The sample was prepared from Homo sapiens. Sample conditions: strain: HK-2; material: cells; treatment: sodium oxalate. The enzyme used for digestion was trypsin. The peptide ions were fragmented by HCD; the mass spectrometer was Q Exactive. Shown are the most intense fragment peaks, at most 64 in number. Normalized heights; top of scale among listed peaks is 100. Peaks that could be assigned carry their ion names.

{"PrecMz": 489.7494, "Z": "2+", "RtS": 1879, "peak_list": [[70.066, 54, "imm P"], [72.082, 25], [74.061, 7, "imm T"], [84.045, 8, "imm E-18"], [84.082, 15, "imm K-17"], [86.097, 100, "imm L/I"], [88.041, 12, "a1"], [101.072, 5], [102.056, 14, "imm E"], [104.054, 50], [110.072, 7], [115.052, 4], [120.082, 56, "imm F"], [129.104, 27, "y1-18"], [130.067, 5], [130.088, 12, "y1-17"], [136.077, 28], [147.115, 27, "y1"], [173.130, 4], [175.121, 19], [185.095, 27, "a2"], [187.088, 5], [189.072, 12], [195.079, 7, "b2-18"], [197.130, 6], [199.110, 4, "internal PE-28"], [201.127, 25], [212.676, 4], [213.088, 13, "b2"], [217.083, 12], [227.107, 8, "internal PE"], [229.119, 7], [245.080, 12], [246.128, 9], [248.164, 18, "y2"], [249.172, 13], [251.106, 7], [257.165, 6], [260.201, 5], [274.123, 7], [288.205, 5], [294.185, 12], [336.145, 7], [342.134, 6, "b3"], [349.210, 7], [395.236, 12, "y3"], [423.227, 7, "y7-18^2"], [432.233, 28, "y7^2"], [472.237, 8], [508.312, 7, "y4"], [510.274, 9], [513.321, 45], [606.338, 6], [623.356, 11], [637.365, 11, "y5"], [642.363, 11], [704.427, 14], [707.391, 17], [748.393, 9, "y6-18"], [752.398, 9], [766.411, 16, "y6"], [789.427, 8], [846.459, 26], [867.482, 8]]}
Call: DPEELFTK
Confidence: 0.99
Elemental formula: C44H67N9O16; Theoretical neutral mass: 977.4706 Da; Error: +14.0 ppm; Cleavages seen: 7 of 7; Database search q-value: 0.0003; Specificity: one end was not made by the enzyme; Order not fixed by the main ion series: none